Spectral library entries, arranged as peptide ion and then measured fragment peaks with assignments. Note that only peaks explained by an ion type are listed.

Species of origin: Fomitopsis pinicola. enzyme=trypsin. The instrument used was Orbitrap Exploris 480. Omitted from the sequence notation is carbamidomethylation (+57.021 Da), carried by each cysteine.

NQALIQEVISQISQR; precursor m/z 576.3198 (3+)
<175.119, 17> y(1)
<243.110, 17> b(2)
<427.229, 31> b(4)
<503.291, 21> y(4)
<718.385, 100> y(6)
<797.411, 20> b(7)
<831.471, 58> y(7)
Match probability: 99%

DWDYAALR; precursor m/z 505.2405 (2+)
<136.076, 20> imm Y
<159.092, 9> imm W
<175.118, 35> y(1)
<274.119, 69> a(2)
<284.103, 17> b(2)-18
<302.115, 27> b(2)
<359.241, 10> y(3)
<417.140, 11> b(3)
<430.279, 21> y(4)
<593.339, 51> y(5)
<708.368, 100> y(6)
Match probability: 99%

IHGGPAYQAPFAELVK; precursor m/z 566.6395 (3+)
<120.081, 25> imm F
<129.103, 26> y(1)-18
<130.087, 10> y(1)-17
<136.076, 100> imm Y
<147.113, 19> y(1)
<226.118, 12> int(GPA)
<251.150, 8> b(2)
<308.173, 12> b(3)
<316.168, 11> int(APF)
<402.237, 26> y(7)^2+
<515.268, 9> b(6)-18
<533.282, 61> b(6)
<558.291, 13> int(PFAEL)
<561.279, 13> b(11)-18^2+
<657.358, 12> int(PFAELV)
<696.344, 29> b(7)
<706.416, 29> y(6)
<803.466, 57> y(7)
<824.413, 12> b(8)
Match probability: 99%